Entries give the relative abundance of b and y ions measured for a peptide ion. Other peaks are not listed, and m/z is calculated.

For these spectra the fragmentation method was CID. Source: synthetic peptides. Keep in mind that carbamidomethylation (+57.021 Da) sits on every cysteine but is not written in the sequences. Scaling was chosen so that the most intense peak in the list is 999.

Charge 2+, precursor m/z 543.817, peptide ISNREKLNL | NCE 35
973.543=30 <y8>
955.532=20 <b8>
886.510=30 <y7>
841.489=250 <b7>
772.468=10 <y6>
728.405=250 <b6>
616.366=20 <y5>
600.310=80 <b5>
487.324=999 <y4>
478.270=260 <b8^2>
471.267=50 <b4>
443.759=50 <y7^2>
421.248=160 <b7^2>
364.706=20 <b6^2>
359.229=30 <y3>
300.659=10 <b5^2>
246.145=90 <y2>
201.123=30 <b2>

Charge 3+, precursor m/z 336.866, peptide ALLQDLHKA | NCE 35
583.320=30 <y5>
541.298=20 <b5>
469.277=100 <y8^2>
412.735=999 <y7^2>
356.193=60 <y6^2>
355.209=20 <y3>
298.213=30 <b3>
234.650=50 <y4^2>
218.150=30 <y2>
185.128=180 <b2>

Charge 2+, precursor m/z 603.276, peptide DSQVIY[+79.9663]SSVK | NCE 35
1059.439=30 <b9>
960.371=10 <b8>
875.427=490 <y7>
873.339=10 <b7>
786.307=70 <b6>
776.359=999 <y6>
663.275=589 <y5>
545.763=40 <y9^2>
543.277=260 <b5>
502.247=160 <y8^2>
430.193=450 <b4>
420.245=110 <y4>
388.683=30 <y6^2>
333.213=20 <y3>
331.125=180 <b3>
246.181=10 <y2>